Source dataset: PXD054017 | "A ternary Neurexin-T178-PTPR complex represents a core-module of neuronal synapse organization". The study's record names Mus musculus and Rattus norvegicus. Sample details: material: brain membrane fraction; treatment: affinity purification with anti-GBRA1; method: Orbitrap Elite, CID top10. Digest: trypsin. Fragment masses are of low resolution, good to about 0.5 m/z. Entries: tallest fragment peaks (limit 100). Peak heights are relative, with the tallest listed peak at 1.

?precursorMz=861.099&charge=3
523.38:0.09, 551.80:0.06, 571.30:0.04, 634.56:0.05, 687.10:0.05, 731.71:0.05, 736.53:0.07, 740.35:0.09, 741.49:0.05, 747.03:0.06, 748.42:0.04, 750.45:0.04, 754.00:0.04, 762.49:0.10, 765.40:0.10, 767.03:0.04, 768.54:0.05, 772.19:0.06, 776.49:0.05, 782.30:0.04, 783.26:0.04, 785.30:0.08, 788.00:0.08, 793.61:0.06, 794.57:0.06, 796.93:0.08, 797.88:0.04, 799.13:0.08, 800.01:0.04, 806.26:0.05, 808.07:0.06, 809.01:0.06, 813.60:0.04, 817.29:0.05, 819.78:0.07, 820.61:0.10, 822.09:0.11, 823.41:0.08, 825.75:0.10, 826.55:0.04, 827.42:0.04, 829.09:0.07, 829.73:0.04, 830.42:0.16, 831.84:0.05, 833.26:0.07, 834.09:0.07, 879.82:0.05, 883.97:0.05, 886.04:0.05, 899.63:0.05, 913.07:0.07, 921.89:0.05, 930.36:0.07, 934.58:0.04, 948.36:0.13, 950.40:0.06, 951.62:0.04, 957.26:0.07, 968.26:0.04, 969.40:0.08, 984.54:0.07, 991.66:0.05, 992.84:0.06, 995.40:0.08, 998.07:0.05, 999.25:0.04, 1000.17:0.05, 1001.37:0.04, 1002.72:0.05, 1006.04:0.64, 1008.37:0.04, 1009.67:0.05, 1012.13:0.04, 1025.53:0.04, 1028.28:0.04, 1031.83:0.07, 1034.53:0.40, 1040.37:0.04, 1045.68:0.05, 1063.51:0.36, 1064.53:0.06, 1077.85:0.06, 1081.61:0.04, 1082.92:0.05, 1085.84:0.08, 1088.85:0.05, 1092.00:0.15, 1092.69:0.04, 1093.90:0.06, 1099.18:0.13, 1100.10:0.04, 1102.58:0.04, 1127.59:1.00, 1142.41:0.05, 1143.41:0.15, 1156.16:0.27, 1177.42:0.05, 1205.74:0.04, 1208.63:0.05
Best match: (+57.02)-GGGVGADPAEALRPAC(+57.02)PPDYTLALR - 45%; else GGGVGAD(+57.02)PAEALRPAC(+57.02)PPDYTLALR - 15%; else something unlisted - 40%
Precursor neutral mass: 2580.275 Da
Ion assignments, taking the likeliest candidate: 523.38 [y9(2+)]; 571.30 [b7]; 736.53 [y6]; 765.40 [y13(2+)]; 785.30 [y22(3+)]; 822.09 [y14(2+)]; 948.36 [y8]; 1006.04 [y18(2+)]; 1034.53 [b12-18]; 1063.51 [y19(2+)]; 1099.18 [y20(2+)]; 1127.59 [y21(2+)]; 1208.63 [b13]